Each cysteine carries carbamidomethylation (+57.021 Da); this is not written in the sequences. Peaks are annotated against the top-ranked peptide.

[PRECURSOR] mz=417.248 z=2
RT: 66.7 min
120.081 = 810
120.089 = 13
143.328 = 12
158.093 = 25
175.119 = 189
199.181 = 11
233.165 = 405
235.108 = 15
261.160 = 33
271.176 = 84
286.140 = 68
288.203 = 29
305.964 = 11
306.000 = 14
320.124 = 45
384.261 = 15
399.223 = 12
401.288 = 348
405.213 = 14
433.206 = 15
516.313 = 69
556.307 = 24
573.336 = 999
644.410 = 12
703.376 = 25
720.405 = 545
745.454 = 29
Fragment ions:
y1 +R: 175.119
y2 +I: 288.203
y3 +I: 401.288
y4 +D: 516.313
y5 +G: 573.336
y6 +F: 720.405
b2 +LF: 261.160
b4 +GD: 433.206
y1-NH3: 158.093
y2-NH3: 271.176
y3-NH3: 384.261
y5-NH3: 556.307
y6-NH3: 703.376
a2: 233.165
a4: 405.213
internal GDI: 286.140
internal FGD: 320.124
internal GDII: 399.223
imm(F): 120.081
Peptide matches: {"LFGDIIR": "99%"}
Modifications: none
Molecular formula: C39H64N10O10
Calculated mass: 832.4807 Da
Backbone bonds with an ion: 6 of 6
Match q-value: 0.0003
Neutral mass: 832.481 Da
Order not fixed by the main ion series: none

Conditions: Sampled organism(s): Clostridioides difficile 630. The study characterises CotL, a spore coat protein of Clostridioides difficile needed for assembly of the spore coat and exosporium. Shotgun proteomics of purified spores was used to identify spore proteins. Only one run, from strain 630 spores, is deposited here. Experimental condition: strain: 630; material: spores; extract: total spore proteins, urea 8 M. The digesting enzyme was trypsin. Instrument: Q Exactive HF, HCD.